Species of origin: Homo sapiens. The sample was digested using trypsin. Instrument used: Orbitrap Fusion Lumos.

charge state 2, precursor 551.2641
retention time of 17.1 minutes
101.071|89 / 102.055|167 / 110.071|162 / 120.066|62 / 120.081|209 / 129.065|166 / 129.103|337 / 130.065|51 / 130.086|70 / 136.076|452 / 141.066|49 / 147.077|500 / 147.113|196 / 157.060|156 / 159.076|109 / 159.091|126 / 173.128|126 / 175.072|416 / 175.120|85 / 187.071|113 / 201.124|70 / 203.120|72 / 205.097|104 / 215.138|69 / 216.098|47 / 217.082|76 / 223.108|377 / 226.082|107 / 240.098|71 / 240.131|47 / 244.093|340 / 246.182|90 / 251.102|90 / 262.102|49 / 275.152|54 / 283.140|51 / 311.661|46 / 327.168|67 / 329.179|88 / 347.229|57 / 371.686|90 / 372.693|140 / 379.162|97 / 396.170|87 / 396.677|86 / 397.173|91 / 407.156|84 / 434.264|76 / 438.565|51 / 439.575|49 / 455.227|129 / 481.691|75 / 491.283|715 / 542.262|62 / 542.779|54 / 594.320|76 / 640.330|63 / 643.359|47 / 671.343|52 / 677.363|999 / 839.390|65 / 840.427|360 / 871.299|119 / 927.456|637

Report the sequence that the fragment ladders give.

Neutral precursor mass: 1100.514 Da, from m/z 551.2641 at charge 2+.

Here is the y series, read from the C-terminus and starting from water plus a proton (19.018):
y1 147.113: +128.095 = K
y2 246.182: +99.069 = V
y3 347.229: +101.047 = T
y4 434.264: +87.035 = S
y5 491.283: +57.019 = G
y6 677.363: +186.080 = W
y7 840.427: +163.064 = Y
y8 927.456: +87.029 = S
Going from the last y ion to the whole peptide (MH+): 174.06 = perhaps S + S

The b series goes from the N-terminus, and its starting value is a proton (1.007):
b2 175.072: +174.065 = perhaps S + S
b3 262.102: +87.030 = S

From these steps alone: [174.065]SYWGSTVK.

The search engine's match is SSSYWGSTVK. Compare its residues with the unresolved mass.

- SS: calculated 174.064, observed 174.065
The peptide's calculated mass is 1100.514 Da.

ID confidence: 99%
Fragment annotation: y1 = 147.113, y2 = 246.182, y3 = 347.229, y4 = 434.264, y5 = 491.283, y6 = 677.363, y7 = 840.427, y8 = 927.456, b2 = 175.072, b3 = 262.102, y1-H2O = 129.103, y1-NH3 = 130.086, y8-H2O^2 = 455.227, b2-H2O = 157.060, b3-H2O = 244.093, b4-H2O = 407.156, a2 = 147.077, p-H2O^2 = 542.262, internal-TV-CO = 173.128, internal-TV = 201.124, internal-SY-CO = 223.108, internal-SY = 251.102, imm Y = 136.076, imm W = 159.091